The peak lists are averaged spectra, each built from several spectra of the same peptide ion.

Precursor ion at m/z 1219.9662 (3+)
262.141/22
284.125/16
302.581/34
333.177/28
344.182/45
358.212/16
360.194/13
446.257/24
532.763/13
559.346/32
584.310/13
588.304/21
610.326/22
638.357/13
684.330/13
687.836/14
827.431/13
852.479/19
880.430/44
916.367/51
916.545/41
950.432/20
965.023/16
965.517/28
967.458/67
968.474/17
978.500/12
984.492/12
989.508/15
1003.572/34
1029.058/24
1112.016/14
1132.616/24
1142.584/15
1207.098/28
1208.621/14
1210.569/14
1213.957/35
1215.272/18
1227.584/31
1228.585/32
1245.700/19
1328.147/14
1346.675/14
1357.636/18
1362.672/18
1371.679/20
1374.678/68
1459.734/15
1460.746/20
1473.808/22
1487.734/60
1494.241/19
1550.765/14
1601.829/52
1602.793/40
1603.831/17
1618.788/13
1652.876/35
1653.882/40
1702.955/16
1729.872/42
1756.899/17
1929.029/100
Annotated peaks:
y2+ +DK 262.141
y3+ +A 333.177
y4+ +L 446.257
y5+ +L 559.346
y8+ +PFI 916.545
y9+ +S 1003.572
y10+ +E 1132.616
y11+ +L 1245.700
y13+ +VE 1473.808
y16+ +TGA 1702.955
y18+ +PE 1929.029
y18++ 965.023
y19++ +K 1029.058
b7+ 880.430
b8+ +S 967.458
b9++ +P 532.763
b10+ +Y 1227.584
b11+ +F 1374.678
b11++ 687.836
b12+ +I 1487.734
b13+ +N 1601.829
b14+ +K 1729.872
b16++ +PE 978.500
b20++ 1142.584
b21++ +E 1207.098
b23++ +LE 1328.147
b24++ +S 1371.679
y31-NH3++ 1756.899
b8-NH3+ 950.432
b10-NH3+ 1210.569
b11-NH3+ 1357.636
b24-H2O++ 1362.672
a12+ 1459.734
prec-H2O+++ 1213.957
internal PFI 358.212
y18++ M+1 965.517
b8+ M+1 968.474
b10+ M+1 1228.585
a12+ M+1 1460.746
Match: QFDRGYLSPYFINKPETGAVELESPFILLADK
Confidence in the match: high
PTMs: none | Bonds covered: 19 of 31 | Protein's organism: Escherichia coli | Residues the ladder does not order: Q1-L7, P15-E16, T17-A19, P25-I27, D31-K32

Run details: Sample species: Escherichia coli. The data were collected using HCD fragmentation.